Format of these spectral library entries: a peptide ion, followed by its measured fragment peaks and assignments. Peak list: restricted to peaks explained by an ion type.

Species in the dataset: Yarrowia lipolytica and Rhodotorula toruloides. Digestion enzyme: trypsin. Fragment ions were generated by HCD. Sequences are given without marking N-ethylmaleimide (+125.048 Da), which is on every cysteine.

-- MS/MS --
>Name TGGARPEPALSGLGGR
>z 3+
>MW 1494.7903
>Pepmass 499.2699
Ion m/z | Abundance | assignment
131.081 | 43 | a2
158.092 | 35 | y1-NH3
159.076 | 94 | b2
169.097 | 57 | internal PA
175.118 | 84 | y1
289.162 | 231 | y3
335.170 | 55 | b7(2+)
374.691 | 39 | b8-H2O(2+)
383.696 | 209 | b8(2+)
402.246 | 130 | y4
410.209 | 80 | b9-H2O(2+)
414.240 | 48 | y9(2+)
419.215 | 157 | b9(2+)
443.236 | 61 | b5
459.268 | 475 | y5
475.755 | 53 | b10(2+)
493.266 | 35 | precursor-H2O(3+)
528.288 | 38 | y6-H2O
546.300 | 999 | y6
659.383 | 277 | y7
660.367 | 53 | y14-H2O(2+)
688.873 | 73 | y15-H2O(2+)
697.878 | 316 | y15(2+)
730.418 | 93 | y8
809.425 | 175 | a9
819.407 | 47 | b9-H2O
827.471 | 54 | y9
837.420 | 940 | b9
922.505 | 69 | a10
950.503 | 152 | b10
1094.559 | 73 | b12
Est. probability: 99%

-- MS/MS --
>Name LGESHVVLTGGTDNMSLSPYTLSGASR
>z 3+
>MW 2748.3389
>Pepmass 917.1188
Ion m/z | Abundance | assignment
136.075 | 29 | imm Y
175.118 | 22 | y1
331.124 | 35 | internal TDN
362.169 | 27 | internal PYT
390.210 | 40 | y4
467.243 | 41 | y9-H2O(2+)
476.248 | 121 | y9(2+)
477.241 | 117 | y5
519.766 | 57 | y10(2+)
590.325 | 81 | y6
595.317 | 25 | a6
623.314 | 85 | b6
633.818 | 28 | b13(2+)
681.837 | 55 | b14-H2O(2+)
690.840 | 103 | b14(2+)
691.370 | 122 | y7
722.383 | 158 | b7
756.363 | 144 | b15(2+)
790.873 | 119 | b16-H2O(2+)
799.877 | 53 | b16(2+)
835.465 | 153 | b8
847.404 | 26 | b17-H2O(2+)
854.438 | 86 | y8
890.929 | 32 | b18-H2O(2+)
899.929 | 25 | b18(2+)
936.512 | 89 | b9
951.488 | 999 | y9
993.545 | 21 | b10
1020.502 | 25 | y10-H2O
1038.520 | 678 | y10
1050.550 | 45 | b11
1133.586 | 30 | b12-H2O
1151.602 | 242 | b12
1220.621 | 42 | y12-H2O
1238.634 | 315 | y12
1266.630 | 50 | b13
1369.664 | 40 | y13
1380.677 | 63 | b14
1511.716 | 50 | b15
1580.738 | 20 | b16-H2O
1598.728 | 41 | b16
1693.807 | 25 | b17-H2O
1711.839 | 31 | b17
1780.839 | 20 | b18-H2O
1798.846 | 31 | b18
Est. probability: 99%

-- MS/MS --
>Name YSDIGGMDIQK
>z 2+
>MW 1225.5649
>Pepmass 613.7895
Ion m/z | Abundance | assignment
129.101 | 38 | y1-H2O
130.085 | 36 | y1-NH3
136.075 | 746 | imm Y
147.112 | 74 | y1
201.123 | 134 | internal DI-CO
223.107 | 259 | a2
229.117 | 23 | internal DI
233.092 | 29 | b2-H2O
251.102 | 167 | b2
257.161 | 40 | y2-H2O
258.144 | 97 | y2-NH3
275.171 | 116 | y2
316.147 | 18 | internal SDI
348.118 | 243 | b3-H2O
360.156 | 22 | internal MDI
361.117 | 60 | internal GGMD
366.129 | 440 | b3
388.255 | 59 | y3
451.218 | 144 | a4
479.213 | 33 | b4
503.282 | 69 | y4
536.236 | 37 | b5
604.782 | 25 | precursor-H2O(2+)
634.325 | 41 | y5
691.343 | 185 | y6
748.364 | 999 | y7
861.446 | 256 | y8
934.393 | 25 | b9-H2O
959.455 | 20 | y9-NH3
976.474 | 446 | y9
1045.506 | 36 | y10-H2O
1063.505 | 297 | y10
Est. probability: 99%

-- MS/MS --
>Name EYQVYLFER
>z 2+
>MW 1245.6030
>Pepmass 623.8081
Ion m/z | Abundance | assignment
136.075 | 199 | imm Y
175.118 | 119 | y1
249.159 | 118 | internal YL-CO
265.117 | 254 | a2
275.102 | 158 | b2-H2O
277.154 | 78 | internal YL
292.128 | 83 | internal YQ
293.114 | 43 | b2
304.161 | 73 | y2
391.197 | 27 | internal YQV
403.160 | 579 | b3-H2O
421.171 | 122 | b3
451.230 | 295 | y3
468.750 | 116 | y7-H2O(2+)
502.229 | 122 | b4-H2O
564.314 | 324 | y4
665.296 | 33 | b5-H2O
727.376 | 999 | y5
778.370 | 64 | b6-H2O
826.444 | 579 | y6
937.482 | 70 | y7-NH3
954.501 | 318 | y7
Est. probability: 99%